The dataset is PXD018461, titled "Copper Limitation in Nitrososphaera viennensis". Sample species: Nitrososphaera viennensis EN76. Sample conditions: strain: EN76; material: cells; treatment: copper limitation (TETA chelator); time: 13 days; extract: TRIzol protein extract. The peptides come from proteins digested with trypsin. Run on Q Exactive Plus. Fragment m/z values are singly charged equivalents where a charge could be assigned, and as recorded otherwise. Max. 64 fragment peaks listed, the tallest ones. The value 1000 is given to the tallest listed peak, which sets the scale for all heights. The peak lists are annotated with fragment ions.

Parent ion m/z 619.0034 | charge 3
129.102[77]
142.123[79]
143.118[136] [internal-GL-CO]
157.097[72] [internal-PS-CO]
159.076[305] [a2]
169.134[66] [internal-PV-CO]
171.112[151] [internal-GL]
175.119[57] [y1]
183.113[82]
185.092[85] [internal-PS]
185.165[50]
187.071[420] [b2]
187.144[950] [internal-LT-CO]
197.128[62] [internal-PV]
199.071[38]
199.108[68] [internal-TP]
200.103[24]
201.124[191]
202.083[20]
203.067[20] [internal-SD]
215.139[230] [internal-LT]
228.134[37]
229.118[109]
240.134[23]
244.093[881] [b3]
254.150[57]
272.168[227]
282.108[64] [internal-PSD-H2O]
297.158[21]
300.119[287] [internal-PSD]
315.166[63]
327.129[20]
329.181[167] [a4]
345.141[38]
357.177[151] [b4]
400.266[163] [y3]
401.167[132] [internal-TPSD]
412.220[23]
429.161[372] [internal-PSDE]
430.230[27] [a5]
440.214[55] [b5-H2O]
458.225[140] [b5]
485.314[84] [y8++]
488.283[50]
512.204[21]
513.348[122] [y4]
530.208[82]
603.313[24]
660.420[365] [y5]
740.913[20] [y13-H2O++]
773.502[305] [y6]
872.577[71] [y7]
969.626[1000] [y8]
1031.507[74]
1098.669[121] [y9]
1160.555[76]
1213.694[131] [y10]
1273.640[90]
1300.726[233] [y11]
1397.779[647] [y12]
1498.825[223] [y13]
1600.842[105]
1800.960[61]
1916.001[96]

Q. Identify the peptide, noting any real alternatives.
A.
1. DAGLTPSDEPVIFLKPR - 99%

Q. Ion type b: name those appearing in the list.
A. b2, b3, b4 and b5.

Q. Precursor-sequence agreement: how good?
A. A theoretical m/z of 619.0035 puts the error at -0.2 ppm.

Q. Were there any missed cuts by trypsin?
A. There are none.

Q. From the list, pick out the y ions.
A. y1, y3, y4, y5, y6, y7, y8, y9, y10, y11, y12 and y13.